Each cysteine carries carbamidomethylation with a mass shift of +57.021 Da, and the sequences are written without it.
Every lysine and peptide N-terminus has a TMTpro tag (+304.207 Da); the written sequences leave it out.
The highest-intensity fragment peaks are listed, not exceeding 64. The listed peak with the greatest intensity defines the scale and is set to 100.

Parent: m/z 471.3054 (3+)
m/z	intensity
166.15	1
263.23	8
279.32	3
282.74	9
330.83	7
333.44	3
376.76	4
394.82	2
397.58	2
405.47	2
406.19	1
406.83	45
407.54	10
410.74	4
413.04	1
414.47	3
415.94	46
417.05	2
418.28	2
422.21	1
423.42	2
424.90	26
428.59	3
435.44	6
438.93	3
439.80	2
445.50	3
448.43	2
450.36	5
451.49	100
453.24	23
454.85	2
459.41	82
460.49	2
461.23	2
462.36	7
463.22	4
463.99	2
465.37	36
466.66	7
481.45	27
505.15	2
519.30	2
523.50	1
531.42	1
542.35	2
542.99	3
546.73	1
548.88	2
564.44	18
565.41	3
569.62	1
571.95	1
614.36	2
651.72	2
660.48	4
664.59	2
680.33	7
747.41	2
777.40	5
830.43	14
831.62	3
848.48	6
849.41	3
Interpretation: ILESTLK (probable)
Formula: C52[13C]14H116N10[15N]4O18; Monoisotopic mass: 1410.8943 Da; Mass error: +0.0 ppm; Intensity explained: 51%; Bond coverage: 3 of 6; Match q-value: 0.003; Protein: Vitamin D-binding protein (GC, Q3MHN5); Species: Bos taurus; Observed mass: 1410.894 Da; Order not fixed by the main ion series: I1-E3, S4-T5
Fragment ions: 282.74: y2^2, 376.76: y4^2, 415.94: b5-H2O^2, 424.90: b5^2, 451.49: y1, 465.37: precursor-H2O^3, 481.45: b6^2, 564.44: y2, 565.41: y2 13C, 660.48: b3, 830.43: b5-H2O, 831.62: b5-H2O 13C, 848.48: b5, 849.41: b5 13C

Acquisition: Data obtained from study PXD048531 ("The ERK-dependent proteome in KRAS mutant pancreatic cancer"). Sample from Homo sapiens. The study maps ERK-dependent protein and phosphosite changes in KRAS mutant pancreatic cancer cell lines treated with the selective ERK1/2 inhibitor SCH772984 or DMSO for 1 and 24 h. Each cell line forms one TMTpro 16-plex set (quadruplicates per condition and time), fractionated by high-pH reversed phase and analysed for global proteome and Fe-NTA/TiO2-enriched phosphoproteome. Recorded for this sample: material: cultured cells; health: pancreatic ductal adenocarcinoma (KRAS mutant); extract: total peptides (global proteome); multiplexed conditions: SCH772984 1 uM vs vehicle (DMSO), 1 h and 24 h; fraction: 16. Protease used: trypsin. The fragmentation method was CID, and the measurements were made on Orbitrap Fusion Lumos. Fragment tolerance: 0.5 m/z.